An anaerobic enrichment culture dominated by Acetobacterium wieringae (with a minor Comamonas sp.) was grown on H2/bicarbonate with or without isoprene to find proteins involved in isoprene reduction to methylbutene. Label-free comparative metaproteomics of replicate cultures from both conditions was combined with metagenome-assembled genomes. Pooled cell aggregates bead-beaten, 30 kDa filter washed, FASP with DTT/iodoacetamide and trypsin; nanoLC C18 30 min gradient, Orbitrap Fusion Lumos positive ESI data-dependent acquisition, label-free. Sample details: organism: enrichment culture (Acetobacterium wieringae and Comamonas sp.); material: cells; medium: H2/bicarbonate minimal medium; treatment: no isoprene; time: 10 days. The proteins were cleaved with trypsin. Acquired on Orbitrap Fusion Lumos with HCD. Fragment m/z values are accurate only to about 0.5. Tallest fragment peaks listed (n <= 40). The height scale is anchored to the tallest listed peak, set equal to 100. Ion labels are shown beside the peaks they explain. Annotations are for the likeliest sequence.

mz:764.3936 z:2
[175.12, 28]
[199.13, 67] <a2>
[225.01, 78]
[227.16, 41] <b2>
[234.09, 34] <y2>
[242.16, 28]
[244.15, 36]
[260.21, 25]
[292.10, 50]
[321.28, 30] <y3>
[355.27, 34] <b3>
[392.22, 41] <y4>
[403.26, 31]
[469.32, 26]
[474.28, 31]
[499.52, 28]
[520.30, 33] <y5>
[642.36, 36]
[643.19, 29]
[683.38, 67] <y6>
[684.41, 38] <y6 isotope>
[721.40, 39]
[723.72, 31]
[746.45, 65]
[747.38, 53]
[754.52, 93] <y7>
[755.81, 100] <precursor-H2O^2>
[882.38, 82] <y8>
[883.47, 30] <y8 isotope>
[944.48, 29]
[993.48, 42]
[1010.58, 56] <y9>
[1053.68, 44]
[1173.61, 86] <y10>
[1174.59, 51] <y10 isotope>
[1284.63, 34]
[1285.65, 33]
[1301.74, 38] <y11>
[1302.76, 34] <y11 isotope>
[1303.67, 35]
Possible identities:
  LLQYQQAYQASSK (prob. 99%)
Modified residues: none; Calculated mass: 1526.7729 Da; Share of listed intensity explained: 54%; Bond coverage: 10 of 12; Measured neutral mass: 1526.773 Da; Residues whose order the peaks leave open: S12-K13